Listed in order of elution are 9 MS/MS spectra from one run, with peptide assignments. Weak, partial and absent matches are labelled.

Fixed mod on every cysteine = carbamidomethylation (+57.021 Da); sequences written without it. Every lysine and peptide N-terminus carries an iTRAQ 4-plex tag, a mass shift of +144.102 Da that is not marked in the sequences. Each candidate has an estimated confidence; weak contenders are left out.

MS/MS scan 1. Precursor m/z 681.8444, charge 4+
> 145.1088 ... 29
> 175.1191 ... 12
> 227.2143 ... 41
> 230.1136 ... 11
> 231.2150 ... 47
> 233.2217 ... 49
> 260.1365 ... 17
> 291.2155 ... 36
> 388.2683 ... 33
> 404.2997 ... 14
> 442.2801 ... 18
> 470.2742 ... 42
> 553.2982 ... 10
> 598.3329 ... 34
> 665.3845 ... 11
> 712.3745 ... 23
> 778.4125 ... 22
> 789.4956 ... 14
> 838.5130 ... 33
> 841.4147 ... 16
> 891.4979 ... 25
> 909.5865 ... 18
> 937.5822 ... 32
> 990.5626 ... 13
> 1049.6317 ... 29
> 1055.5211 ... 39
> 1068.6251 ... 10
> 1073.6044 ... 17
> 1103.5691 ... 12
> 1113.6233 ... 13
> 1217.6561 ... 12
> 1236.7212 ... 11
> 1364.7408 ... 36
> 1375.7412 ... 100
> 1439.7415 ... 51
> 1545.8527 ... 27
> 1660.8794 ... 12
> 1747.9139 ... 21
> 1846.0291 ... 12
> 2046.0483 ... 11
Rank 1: DPIQNEASN[Deamidated]GLPNDKYTIAM[Oxidation]AR isolated at M+1, fairly confident, 90%
Peak annotations:
> 145.1088 ... 29 [cleaved tag]
> 175.1191 ... 12 [y1]
> 227.2143 ... 41 [?]
> 230.1136 ... 11 [?]
> 231.2150 ... 47 [?]
> 233.2217 ... 49 [?]
> 260.1365 ... 17 [b1]
> 291.2155 ... 36 [?]
> 388.2683 ... 33 [?]
> 404.2997 ... 14 [?]
> 442.2801 ... 18 [a3]
> 470.2742 ... 42 [b3]
> 553.2982 ... 10 [?]
> 598.3329 ... 34 [b4]
> 665.3845 ... 11 [?]
> 712.3745 ... 23 [b5]
> 778.4125 ... 22 [?]
> 789.4956 ... 14 [?]
> 838.5130 ... 33 [?]
> 841.4147 ... 16 [b6]
> 891.4979 ... 25 [?]
> 909.5865 ... 18 [?]
> 937.5822 ... 32 [?]
> 990.5626 ... 13 [?]
> 1049.6317 ... 29 [?]
> 1055.5211 ... 39 [?]
> 1068.6251 ... 10 [?]
> 1073.6044 ... 17 [?]
> 1103.5691 ... 12 [?]
> 1113.6233 ... 13 [y8]
> 1217.6561 ... 12 [?]
> 1236.7212 ... 11 [?]
> 1364.7408 ... 36 [?]
> 1375.7412 ... 100 [y11-CH4SO]
> 1439.7415 ... 51 [y11]
> 1545.8527 ... 27 [y13-CH4SO]
> 1660.8794 ... 12 [y14-CH4SO]
> 1747.9139 ... 21 [y15-CH4SO]
> 1846.0291 ... 12 [?]
> 2046.0483 ... 11 [?]

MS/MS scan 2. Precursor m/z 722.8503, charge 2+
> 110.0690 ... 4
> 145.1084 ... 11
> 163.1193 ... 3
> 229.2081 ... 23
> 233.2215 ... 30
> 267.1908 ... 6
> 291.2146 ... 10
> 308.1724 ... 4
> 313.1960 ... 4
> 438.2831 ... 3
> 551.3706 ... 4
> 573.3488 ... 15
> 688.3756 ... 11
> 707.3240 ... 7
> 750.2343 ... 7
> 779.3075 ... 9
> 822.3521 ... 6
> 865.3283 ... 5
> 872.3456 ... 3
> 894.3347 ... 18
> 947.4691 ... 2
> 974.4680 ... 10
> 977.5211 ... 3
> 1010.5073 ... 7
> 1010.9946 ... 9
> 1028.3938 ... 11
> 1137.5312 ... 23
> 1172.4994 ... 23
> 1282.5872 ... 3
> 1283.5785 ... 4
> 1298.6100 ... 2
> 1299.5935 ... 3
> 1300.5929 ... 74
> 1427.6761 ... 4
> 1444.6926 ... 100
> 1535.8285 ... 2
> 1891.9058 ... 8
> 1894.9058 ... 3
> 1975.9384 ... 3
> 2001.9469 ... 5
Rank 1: YYGNDDIFK, carrying a sodium ion in place of a proton (+21.982 Da) at an undetermined site, fairly confident, 90%
Peak annotations:
> 110.0690 ... 4 [?]
> 145.1084 ... 11 [cleaved tag]
> 163.1193 ... 3 [?]
> 229.2081 ... 23 [?]
> 233.2215 ... 30 [?]
> 267.1908 ... 6 [?]
> 291.2146 ... 10 [y1]
> 308.1724 ... 4 [b1]
> 313.1960 ... 4 [?]
> 438.2831 ... 3 [y2]
> 551.3706 ... 4 [y3]
> 573.3488 ... 15 [?]
> 688.3756 ... 11 [?]
> 707.3240 ... 7 [?]
> 750.2343 ... 7 [?]
> 779.3075 ... 9 [b5]
> 822.3521 ... 6 [?]
> 865.3283 ... 5 [?]
> 872.3456 ... 3 [?]
> 894.3347 ... 18 [b6]
> 947.4691 ... 2 [?]
> 974.4680 ... 10 [y7]
> 977.5211 ... 3 [?]
> 1010.5073 ... 7 [?]
> 1010.9946 ... 9 [?]
> 1028.3938 ... 11 [?]
> 1137.5312 ... 23 [y8]
> 1172.4994 ... 23 [?]
> 1282.5872 ... 3 [?]
> 1283.5785 ... 4 [?]
> 1298.6100 ... 2 [?]
> 1299.5935 ... 3 [?]
> 1300.5929 ... 74 [?]
> 1427.6761 ... 4 [?]
> 1444.6926 ... 100 [p]
> 1535.8285 ... 2 [?]
> 1891.9058 ... 8 [?]
> 1894.9058 ... 3 [?]
> 1975.9384 ... 3 [?]
> 2001.9469 ... 5 [?]

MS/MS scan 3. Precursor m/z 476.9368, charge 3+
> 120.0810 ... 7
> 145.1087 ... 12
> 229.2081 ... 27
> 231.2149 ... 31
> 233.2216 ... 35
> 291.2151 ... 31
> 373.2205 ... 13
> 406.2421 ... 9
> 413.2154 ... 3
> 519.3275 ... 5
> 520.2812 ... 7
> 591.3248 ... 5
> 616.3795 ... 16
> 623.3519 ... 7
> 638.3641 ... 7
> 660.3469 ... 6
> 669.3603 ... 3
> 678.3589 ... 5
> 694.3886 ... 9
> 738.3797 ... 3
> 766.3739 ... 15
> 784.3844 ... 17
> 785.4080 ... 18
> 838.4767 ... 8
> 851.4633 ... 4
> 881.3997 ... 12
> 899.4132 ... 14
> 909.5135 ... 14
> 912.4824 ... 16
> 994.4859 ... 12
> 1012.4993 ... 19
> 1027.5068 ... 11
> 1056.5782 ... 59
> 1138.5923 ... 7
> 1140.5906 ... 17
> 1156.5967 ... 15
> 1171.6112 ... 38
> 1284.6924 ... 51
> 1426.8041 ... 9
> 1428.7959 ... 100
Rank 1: no reliable match

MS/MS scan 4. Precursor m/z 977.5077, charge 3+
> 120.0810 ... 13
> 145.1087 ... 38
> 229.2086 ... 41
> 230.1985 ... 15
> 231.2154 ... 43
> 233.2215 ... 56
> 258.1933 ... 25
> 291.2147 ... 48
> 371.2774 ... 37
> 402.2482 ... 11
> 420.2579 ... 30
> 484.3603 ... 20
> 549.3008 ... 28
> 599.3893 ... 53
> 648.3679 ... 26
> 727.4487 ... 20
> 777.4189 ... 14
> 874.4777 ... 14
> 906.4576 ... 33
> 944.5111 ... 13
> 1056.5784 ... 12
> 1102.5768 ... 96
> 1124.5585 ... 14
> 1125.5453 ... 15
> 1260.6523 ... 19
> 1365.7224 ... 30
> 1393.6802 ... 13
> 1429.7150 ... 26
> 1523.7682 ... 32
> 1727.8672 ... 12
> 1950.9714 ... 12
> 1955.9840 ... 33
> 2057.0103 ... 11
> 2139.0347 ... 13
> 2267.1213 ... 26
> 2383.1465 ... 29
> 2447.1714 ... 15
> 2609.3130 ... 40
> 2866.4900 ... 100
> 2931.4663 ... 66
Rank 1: ILIDQM[Oxidation]SIFADLQGTPVEEVEEK with a sodium ion in place of a proton (+21.982 Da) (unlocalised), fairly confident, 90%
Protein: DNA-directed RNA polymerase subunit alpha (rpoA, Q5F5V2); Residues: 222-244
Peak annotations:
> 120.0810 ... 13 [immonium F]
> 145.1087 ... 38 [cleaved tag]
> 229.2086 ... 41 [?]
> 230.1985 ... 15 [a1]
> 231.2154 ... 43 [?]
> 233.2215 ... 56 [?]
> 258.1933 ... 25 [b1]
> 291.2147 ... 48 [y1]
> 371.2774 ... 37 [b2]
> 402.2482 ... 11 [y2-H2O]
> 420.2579 ... 30 [y2]
> 484.3603 ... 20 [b3]
> 549.3008 ... 28 [y3]
> 599.3893 ... 53 [b4]
> 648.3679 ... 26 [y4]
> 727.4487 ... 20 [b5]
> 777.4189 ... 14 [y5]
> 874.4777 ... 14 [b6]
> 906.4576 ... 33 [y6]
> 944.5111 ... 13 [?]
> 1056.5784 ... 12 [b8-H2O]
> 1102.5768 ... 96 [y8]
> 1124.5585 ... 14 [?]
> 1125.5453 ... 15 [?]
> 1260.6523 ... 19 [y10]
> 1365.7224 ... 30 [b11-CH4SO]
> 1393.6802 ... 13 [?]
> 1429.7150 ... 26 [b11]
> 1523.7682 ... 32 [?]
> 1727.8672 ... 12 [b14]
> 1950.9714 ... 12 [?]
> 1955.9840 ... 33 [?]
> 2057.0103 ... 11 [y17]
> 2139.0347 ... 13 [?]
> 2267.1213 ... 26 [?]
> 2383.1465 ... 29 [y20-CH4SO]
> 2447.1714 ... 15 [?]
> 2609.3130 ... 40 [y22-CH4SO]
> 2866.4900 ... 100 [?]
> 2931.4663 ... 66 [?]

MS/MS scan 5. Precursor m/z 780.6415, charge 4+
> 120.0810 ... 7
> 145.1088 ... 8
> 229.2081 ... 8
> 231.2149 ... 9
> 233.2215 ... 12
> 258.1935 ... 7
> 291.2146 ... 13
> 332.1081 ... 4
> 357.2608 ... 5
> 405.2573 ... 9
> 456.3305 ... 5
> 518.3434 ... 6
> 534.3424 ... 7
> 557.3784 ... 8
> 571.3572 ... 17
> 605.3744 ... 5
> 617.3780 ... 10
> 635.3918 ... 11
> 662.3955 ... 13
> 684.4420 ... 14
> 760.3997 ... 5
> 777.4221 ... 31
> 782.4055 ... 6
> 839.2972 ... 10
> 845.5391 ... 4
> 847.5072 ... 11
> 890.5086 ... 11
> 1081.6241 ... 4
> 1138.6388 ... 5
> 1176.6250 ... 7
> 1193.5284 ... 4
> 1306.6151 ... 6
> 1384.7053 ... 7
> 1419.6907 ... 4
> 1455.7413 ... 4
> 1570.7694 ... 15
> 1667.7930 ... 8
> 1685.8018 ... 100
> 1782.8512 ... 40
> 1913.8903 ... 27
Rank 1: LVVDLYPHGMDADDPMMALLN[Deamidated]GSLNK isolated at M+1, fairly confident, 90%
Peak annotations:
> 120.0810 ... 7 [?]
> 145.1088 ... 8 [cleaved tag]
> 229.2081 ... 8 [?]
> 231.2149 ... 9 [?]
> 233.2215 ... 12 [?]
> 258.1935 ... 7 [b1]
> 291.2146 ... 13 [y1]
> 332.1081 ... 4 [?]
> 357.2608 ... 5 [b2]
> 405.2573 ... 9 [y2]
> 456.3305 ... 5 [b3]
> 518.3434 ... 6 [y3]
> 534.3424 ... 7 [?]
> 557.3784 ... 8 [?]
> 571.3572 ... 17 [b4]
> 605.3744 ... 5 [y4]
> 617.3780 ... 10 [?]
> 635.3918 ... 11 [?]
> 662.3955 ... 13 [y5]
> 684.4420 ... 14 [b5]
> 760.3997 ... 5 [y6-NH3]
> 777.4221 ... 31 [y6]
> 782.4055 ... 6 [?]
> 839.2972 ... 10 [?]
> 845.5391 ... 4 [?]
> 847.5072 ... 11 [b6]
> 890.5086 ... 11 [y7]
> 1081.6241 ... 4 [b8]
> 1138.6388 ... 5 [b9]
> 1176.6250 ... 7 [?]
> 1193.5284 ... 4 [?]
> 1306.6151 ... 6 [?]
> 1384.7053 ... 7 [b11]
> 1419.6907 ... 4 [?]
> 1455.7413 ... 4 [b12]
> 1570.7694 ... 15 [b13]
> 1667.7930 ... 8 [b14-H2O]
> 1685.8018 ... 100 [b14]
> 1782.8512 ... 40 [b15]
> 1913.8903 ... 27 [b16]

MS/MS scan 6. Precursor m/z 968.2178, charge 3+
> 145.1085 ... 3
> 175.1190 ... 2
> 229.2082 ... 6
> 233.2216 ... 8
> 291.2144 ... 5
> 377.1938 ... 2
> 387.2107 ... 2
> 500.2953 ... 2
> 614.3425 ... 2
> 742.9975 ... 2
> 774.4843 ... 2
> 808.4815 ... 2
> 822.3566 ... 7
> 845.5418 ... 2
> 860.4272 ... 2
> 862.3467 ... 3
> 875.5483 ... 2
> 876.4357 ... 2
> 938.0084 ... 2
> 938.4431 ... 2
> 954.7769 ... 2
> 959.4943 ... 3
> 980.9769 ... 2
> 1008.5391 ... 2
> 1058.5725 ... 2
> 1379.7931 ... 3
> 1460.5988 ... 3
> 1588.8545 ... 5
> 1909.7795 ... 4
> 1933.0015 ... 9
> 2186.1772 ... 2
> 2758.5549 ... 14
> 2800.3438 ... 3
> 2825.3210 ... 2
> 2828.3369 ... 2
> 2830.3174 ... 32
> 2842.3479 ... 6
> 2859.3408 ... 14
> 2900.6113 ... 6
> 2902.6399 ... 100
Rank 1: YLKDELEKDQWLLGLALEK, carrying a sodium ion in place of a proton (+21.982 Da) at an undetermined site, tentative, 40%
Peak annotations:
> 145.1085 ... 3 [cleaved tag]
> 175.1190 ... 2 [?]
> 229.2082 ... 6 [?]
> 233.2216 ... 8 [?]
> 291.2144 ... 5 [y1]
> 377.1938 ... 2 [?]
> 387.2107 ... 2 [?]
> 500.2953 ... 2 [?]
> 614.3425 ... 2 [?]
> 742.9975 ... 2 [?]
> 774.4843 ... 2 [y6]
> 808.4815 ... 2 [b4]
> 822.3566 ... 7 [?]
> 845.5418 ... 2 [?]
> 860.4272 ... 2 [?]
> 862.3467 ... 3 [?]
> 875.5483 ... 2 [?]
> 876.4357 ... 2 [?]
> 938.0084 ... 2 [?]
> 938.4431 ... 2 [?]
> 954.7769 ... 2 [?]
> 959.4943 ... 3 [?]
> 980.9769 ... 2 [?]
> 1008.5391 ... 2 [b12++]
> 1058.5725 ... 2 [?]
> 1379.7931 ... 3 [?]
> 1460.5988 ... 3 [?]
> 1588.8545 ... 5 [b9]
> 1909.7795 ... 4 [?]
> 1933.0015 ... 9 [?]
> 2186.1772 ... 2 [b14]
> 2758.5549 ... 14 [?]
> 2800.3438 ... 3 [?]
> 2825.3210 ... 2 [?]
> 2828.3369 ... 2 [?]
> 2830.3174 ... 32 [?]
> 2842.3479 ... 6 [?]
> 2859.3408 ... 14 [?]
> 2900.6113 ... 6 [?]
> 2902.6399 ... 100 [p]

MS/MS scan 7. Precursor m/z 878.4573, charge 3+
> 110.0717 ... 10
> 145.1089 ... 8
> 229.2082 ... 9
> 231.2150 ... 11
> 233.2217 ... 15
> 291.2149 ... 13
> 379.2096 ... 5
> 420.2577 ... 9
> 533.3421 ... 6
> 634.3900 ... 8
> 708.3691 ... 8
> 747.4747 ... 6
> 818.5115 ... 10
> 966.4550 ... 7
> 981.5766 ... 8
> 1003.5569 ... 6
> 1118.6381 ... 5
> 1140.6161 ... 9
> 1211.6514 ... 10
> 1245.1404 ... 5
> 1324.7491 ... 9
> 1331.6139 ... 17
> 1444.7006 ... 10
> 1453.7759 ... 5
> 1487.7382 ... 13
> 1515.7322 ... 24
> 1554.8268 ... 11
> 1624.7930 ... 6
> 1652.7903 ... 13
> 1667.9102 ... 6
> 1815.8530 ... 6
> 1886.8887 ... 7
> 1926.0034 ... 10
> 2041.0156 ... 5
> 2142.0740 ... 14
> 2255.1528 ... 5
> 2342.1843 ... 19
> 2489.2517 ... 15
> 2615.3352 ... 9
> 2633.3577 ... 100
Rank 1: FSITDEEITELAHYALTIEK + a sodium ion in place of a proton (+21.982 Da) (site open), fairly confident, 90%
Peak annotations:
> 110.0717 ... 10 [immonium H]
> 145.1089 ... 8 [cleaved tag]
> 229.2082 ... 9 [?]
> 231.2150 ... 11 [?]
> 233.2217 ... 15 [?]
> 291.2149 ... 13 [y1]
> 379.2096 ... 5 [b2]
> 420.2577 ... 9 [y2]
> 533.3421 ... 6 [y3]
> 634.3900 ... 8 [y4]
> 708.3691 ... 8 [b5]
> 747.4747 ... 6 [y5]
> 818.5115 ... 10 [y6]
> 966.4550 ... 7 [b7]
> 981.5766 ... 8 [y7]
> 1003.5569 ... 6 [?]
> 1118.6381 ... 5 [y8]
> 1140.6161 ... 9 [?]
> 1211.6514 ... 10 [?]
> 1245.1404 ... 5 [?]
> 1324.7491 ... 9 [?]
> 1331.6139 ... 17 [b10]
> 1444.7006 ... 10 [b11]
> 1453.7759 ... 5 [y11]
> 1487.7382 ... 13 [a12]
> 1515.7322 ... 24 [b12]
> 1554.8268 ... 11 [y12]
> 1624.7930 ... 6 [a13]
> 1652.7903 ... 13 [b13]
> 1667.9102 ... 6 [y13]
> 1815.8530 ... 6 [b14]
> 1886.8887 ... 7 [b15]
> 1926.0034 ... 10 [y15]
> 2041.0156 ... 5 [y16]
> 2142.0740 ... 14 [y17]
> 2255.1528 ... 5 [y18]
> 2342.1843 ... 19 [y19]
> 2489.2517 ... 15 [?]
> 2615.3352 ... 9 [?]
> 2633.3577 ... 100 [p]

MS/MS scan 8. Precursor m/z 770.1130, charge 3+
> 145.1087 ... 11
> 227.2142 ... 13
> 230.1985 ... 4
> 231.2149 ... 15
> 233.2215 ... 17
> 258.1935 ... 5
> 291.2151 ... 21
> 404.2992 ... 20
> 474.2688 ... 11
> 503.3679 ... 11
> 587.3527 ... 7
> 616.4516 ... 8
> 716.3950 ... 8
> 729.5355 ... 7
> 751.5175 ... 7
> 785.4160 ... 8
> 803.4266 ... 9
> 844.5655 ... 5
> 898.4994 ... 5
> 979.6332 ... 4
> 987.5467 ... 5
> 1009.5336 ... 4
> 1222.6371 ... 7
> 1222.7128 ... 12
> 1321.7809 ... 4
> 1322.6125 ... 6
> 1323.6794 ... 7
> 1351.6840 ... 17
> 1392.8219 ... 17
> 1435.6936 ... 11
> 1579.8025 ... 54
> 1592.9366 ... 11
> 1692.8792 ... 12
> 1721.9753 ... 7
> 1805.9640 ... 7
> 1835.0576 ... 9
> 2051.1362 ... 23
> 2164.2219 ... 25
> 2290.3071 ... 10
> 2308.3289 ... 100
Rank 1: LSELESIAVNEIDILVLK and a sodium ion in place of a proton (+21.982 Da), position not fixed by the fragments, fairly confident, 90%
Protein: Large ribosomal subunit protein uL15 (rplO, Q5F5U6); Residues: 79-96
Peak annotations:
> 145.1087 ... 11 [cleaved tag]
> 227.2142 ... 13 [?]
> 230.1985 ... 4 [a1]
> 231.2149 ... 15 [?]
> 233.2215 ... 17 [?]
> 258.1935 ... 5 [b1]
> 291.2151 ... 21 [y1]
> 404.2992 ... 20 [y2]
> 474.2688 ... 11 [b3]
> 503.3679 ... 11 [y3]
> 587.3527 ... 7 [b4]
> 616.4516 ... 8 [y4]
> 716.3950 ... 8 [b5]
> 729.5355 ... 7 [y5]
> 751.5175 ... 7 [?]
> 785.4160 ... 8 [b6-H2O]
> 803.4266 ... 9 [b6]
> 844.5655 ... 5 [y6]
> 898.4994 ... 5 [b7-H2O]
> 979.6332 ... 4 [?]
> 987.5467 ... 5 [b8]
> 1009.5336 ... 4 [?]
> 1222.6371 ... 7 [?]
> 1222.7128 ... 12 [y9]
> 1321.7809 ... 4 [y10]
> 1322.6125 ... 6 [?]
> 1323.6794 ... 7 [?]
> 1351.6840 ... 17 [b11]
> 1392.8219 ... 17 [y11]
> 1435.6936 ... 11 [?]
> 1579.8025 ... 54 [b13]
> 1592.9366 ... 11 [y13]
> 1692.8792 ... 12 [b14]
> 1721.9753 ... 7 [y14]
> 1805.9640 ... 7 [b15]
> 1835.0576 ... 9 [y15]
> 2051.1362 ... 23 [y17]
> 2164.2219 ... 25 [?]
> 2290.3071 ... 10 [?]
> 2308.3289 ... 100 [p]

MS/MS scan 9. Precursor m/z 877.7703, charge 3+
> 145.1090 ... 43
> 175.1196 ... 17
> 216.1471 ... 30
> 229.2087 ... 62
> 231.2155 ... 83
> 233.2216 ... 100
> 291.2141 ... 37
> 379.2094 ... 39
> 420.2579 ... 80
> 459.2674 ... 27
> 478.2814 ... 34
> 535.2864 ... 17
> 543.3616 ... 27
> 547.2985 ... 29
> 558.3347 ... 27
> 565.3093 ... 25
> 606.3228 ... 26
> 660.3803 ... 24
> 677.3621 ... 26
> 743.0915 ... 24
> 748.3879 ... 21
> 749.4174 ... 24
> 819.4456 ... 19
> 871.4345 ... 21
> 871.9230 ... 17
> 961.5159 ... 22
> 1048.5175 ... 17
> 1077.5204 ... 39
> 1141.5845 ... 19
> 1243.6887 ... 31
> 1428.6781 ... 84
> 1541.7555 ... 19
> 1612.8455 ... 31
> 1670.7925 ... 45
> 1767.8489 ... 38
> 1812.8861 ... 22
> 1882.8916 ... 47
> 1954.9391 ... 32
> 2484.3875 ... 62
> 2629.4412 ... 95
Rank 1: AYVSLADGQELDLEAAAAAADKE + a sodium ion in place of a proton (+21.982 Da) (site open), fairly confident, 90%
Protein: Large ribosomal subunit protein uL23 (rplW, B4RQY0); Residues: 72-94
Peak annotations:
> 145.1090 ... 43 [cleaved tag]
> 175.1196 ... 17 [?]
> 216.1471 ... 30 [b1]
> 229.2087 ... 62 [?]
> 231.2155 ... 83 [?]
> 233.2216 ... 100 [?]
> 291.2141 ... 37 [?]
> 379.2094 ... 39 [b2]
> 420.2579 ... 80 [y2]
> 459.2674 ... 27 [internal ADK]
> 478.2814 ... 34 [b3]
> 535.2864 ... 17 [y3]
> 543.3616 ... 27 [?]
> 547.2985 ... 29 [b4-H2O]
> 558.3347 ... 27 [?]
> 565.3093 ... 25 [b4]
> 606.3228 ... 26 [y4]
> 660.3803 ... 24 [b5-H2O]
> 677.3621 ... 26 [y5]
> 743.0915 ... 24 [?]
> 748.3879 ... 21 [y6]
> 749.4174 ... 24 [b6]
> 819.4456 ... 19 [y7]
> 871.4345 ... 21 [?]
> 871.9230 ... 17 [?]
> 961.5159 ... 22 [y9]
> 1048.5175 ... 17 [?]
> 1077.5204 ... 39 [y20++]
> 1141.5845 ... 19 [?]
> 1243.6887 ... 31 [?]
> 1428.6781 ... 84 [b12]
> 1541.7555 ... 19 [b13]
> 1612.8455 ... 31 [?]
> 1670.7925 ... 45 [b14]
> 1767.8489 ... 38 [y16]
> 1812.8861 ... 22 [b16]
> 1882.8916 ... 47 [y17]
> 1954.9391 ... 32 [b18]
> 2484.3875 ... 62 [?]
> 2629.4412 ... 95 [?]

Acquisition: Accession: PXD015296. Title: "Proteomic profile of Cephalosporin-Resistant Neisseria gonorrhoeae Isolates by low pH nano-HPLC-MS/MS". The sample is from Neisseria gonorrhoeae. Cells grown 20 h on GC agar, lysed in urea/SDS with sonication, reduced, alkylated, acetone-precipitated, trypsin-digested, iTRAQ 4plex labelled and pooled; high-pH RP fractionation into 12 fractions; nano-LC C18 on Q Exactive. Experimental condition: material: cells; medium: GC agar; time: 20 h growth; extract: whole-cell lysate, tryptic peptides; itraq channels: reference strain ATCC 49226 (114) and three cephalosporin-resistant clinical isolates (115, 116, 117). Digest: trypsin. Source instrument: Q Exactive.